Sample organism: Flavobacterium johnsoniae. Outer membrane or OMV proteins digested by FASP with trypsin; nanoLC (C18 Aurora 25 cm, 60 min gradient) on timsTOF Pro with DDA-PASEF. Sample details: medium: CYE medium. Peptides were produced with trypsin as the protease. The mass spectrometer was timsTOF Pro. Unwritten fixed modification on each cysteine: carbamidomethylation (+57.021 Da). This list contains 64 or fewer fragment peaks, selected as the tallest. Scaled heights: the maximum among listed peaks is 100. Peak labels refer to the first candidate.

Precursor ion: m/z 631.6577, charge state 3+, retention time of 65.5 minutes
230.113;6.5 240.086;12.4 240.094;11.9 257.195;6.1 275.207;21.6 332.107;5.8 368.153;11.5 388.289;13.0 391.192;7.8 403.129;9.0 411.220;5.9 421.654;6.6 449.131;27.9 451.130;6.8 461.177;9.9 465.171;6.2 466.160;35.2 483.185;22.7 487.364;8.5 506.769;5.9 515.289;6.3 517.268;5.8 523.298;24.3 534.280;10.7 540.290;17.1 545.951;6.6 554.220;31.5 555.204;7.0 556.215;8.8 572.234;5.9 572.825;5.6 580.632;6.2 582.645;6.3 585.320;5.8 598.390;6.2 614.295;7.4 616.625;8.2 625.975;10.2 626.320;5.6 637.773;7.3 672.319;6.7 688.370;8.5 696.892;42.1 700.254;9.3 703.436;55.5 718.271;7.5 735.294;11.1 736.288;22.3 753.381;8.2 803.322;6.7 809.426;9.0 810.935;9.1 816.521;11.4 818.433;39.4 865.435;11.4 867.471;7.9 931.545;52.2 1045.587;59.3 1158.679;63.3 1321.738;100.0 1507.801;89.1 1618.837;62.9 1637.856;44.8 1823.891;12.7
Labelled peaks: {"a2": 230.113, "y2-H2O": 257.195, "y2": 275.207, "b3-H2O": 368.153, "y3": 388.289, "b4-H2O": 483.185, "y4": 487.364, "y9^2": 523.298, "b5-H2O": 554.220, "b5-NH3": 555.204, "b5": 572.234, "y5-H2O": 598.390, "prec-NH3^3": 625.975, "y12-NH3^2": 688.370, "y12^2": 696.892, "y6": 703.436, "b6-NH3": 718.271, "b6": 735.294, "y14-H2O^2": 809.426, "y7": 816.521, "y14^2": 818.433, "y8": 931.545, "y9": 1045.587, "y10": 1158.679, "y11": 1321.738, "y13": 1507.801, "y14-NH3": 1618.837}
Candidate: EQQDAYINDISEVIKK - 99%
Monoisotopic mass: 1891.9527 Da
Explained intensity: 66%
Bonds covered: 12 of 15
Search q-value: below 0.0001
Protein: GTP pyrophosphokinase (SAMN05444388_10639, A0A1M5PTW2)
Measured neutral mass: 1891.951 Da
Order not fixed by the main ion series: E1-Q2, S11-E12